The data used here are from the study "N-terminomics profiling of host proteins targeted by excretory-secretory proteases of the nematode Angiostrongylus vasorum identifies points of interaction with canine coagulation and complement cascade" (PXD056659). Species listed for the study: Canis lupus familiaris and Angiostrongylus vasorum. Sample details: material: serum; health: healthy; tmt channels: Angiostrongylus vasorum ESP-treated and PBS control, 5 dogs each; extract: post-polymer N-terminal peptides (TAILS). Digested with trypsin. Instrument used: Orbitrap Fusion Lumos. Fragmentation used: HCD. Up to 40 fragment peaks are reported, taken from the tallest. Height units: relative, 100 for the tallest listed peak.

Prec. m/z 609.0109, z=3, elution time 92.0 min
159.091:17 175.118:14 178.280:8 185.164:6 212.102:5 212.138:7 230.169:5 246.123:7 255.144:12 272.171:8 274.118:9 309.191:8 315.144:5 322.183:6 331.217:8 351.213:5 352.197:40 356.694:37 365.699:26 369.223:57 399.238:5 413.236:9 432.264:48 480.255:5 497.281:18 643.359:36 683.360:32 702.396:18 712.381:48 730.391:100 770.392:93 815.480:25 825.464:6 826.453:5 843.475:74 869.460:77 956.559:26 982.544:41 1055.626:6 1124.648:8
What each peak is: 175.118 (y1 +R), 272.171 (y2 +P), 369.223 (y3 +P), 497.281 (y4 +Q), 683.360 (y5 +W), 770.392 (y6 +S), 869.460 (y7 +V), 982.544 (y8 +L), 331.217 (b1 +(+229.16)-T), 432.264 (b2 +T), 643.359 (b4 +PN), 730.391 (b5 +S), 843.475 (b6 +L), 956.559 (b7 +L), 1055.626 (b8 +V), 255.144 (y2-NH3), 351.213 (y3-H2O), 352.197 (y3-NH3), 480.255 (y4-NH3), 712.381 (b5-H2O), 825.464 (b6-H2O), 826.453 (b6-NH3), 1124.648 (b9-H2O), 702.396 (a5), 815.480 (a6), 212.102 (int. PN), 246.123 (int. SW-CO), 274.118 (int. SW), 315.144 (int. WQ), 159.091 (imm. W), 230.169 (whole tag)
Proposed peptide: (+229.16)-TTPNSLLVSWQPPR (99%)
Modified residues: a TMT 6/10/11-plex tag on the N-terminus | Theoretical neutral mass: 1824.0097 Da | Precursor error: +0.7 ppm | Intensity explained: 88% | Bonds covered: 12 of 13 | Order not shown by the fragments: P3-N4